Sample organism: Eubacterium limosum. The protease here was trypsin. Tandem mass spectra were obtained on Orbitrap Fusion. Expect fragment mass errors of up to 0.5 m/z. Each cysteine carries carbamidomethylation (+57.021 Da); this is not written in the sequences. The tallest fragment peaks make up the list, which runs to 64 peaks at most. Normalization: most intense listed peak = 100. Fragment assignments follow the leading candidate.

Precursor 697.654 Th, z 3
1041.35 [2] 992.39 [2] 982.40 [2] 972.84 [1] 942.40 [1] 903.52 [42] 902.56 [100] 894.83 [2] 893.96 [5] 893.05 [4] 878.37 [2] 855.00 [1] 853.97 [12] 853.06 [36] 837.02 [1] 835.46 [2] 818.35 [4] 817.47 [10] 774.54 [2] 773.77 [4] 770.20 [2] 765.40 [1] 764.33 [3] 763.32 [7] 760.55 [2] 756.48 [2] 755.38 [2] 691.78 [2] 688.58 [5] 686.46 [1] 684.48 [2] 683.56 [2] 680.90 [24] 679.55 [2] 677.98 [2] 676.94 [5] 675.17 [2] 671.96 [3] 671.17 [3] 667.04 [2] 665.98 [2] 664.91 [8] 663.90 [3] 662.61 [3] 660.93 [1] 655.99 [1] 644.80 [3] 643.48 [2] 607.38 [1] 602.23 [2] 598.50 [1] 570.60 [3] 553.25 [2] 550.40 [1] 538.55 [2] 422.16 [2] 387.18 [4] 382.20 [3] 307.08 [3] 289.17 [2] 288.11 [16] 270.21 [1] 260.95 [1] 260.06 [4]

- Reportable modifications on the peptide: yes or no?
  No reportable modification.

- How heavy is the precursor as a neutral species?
  2089.940 Da, found by subtracting 1.00728 from the m/z and multiplying the difference by 3.

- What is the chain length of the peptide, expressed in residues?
  Length: 19 residues.

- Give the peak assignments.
  307.08 y2 +CK; 763.32 y6; 382.20 y6²⁺; 676.94 y12²⁺; 773.77 y14²⁺ +GH; 817.47 y15²⁺ +S; 853.06 y16²⁺ +A; 902.56 y17²⁺ +V; 288.11 b2 +TW; 387.18 b3 +V; 664.91 b13²⁺; 835.46 b16²⁺ +PLM; 893.05 b17²⁺ +D; 260.06 a2; 764.33 y6 iso1

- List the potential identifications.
  TWVASGHVGGFNDPLMDCK
How sure: almost certain, 99%

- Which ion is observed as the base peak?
  The m/z 902.56 peak is y17²⁺, meaning the last 17 residues (VASGHVGGFNDPLMDCK), charge 2+.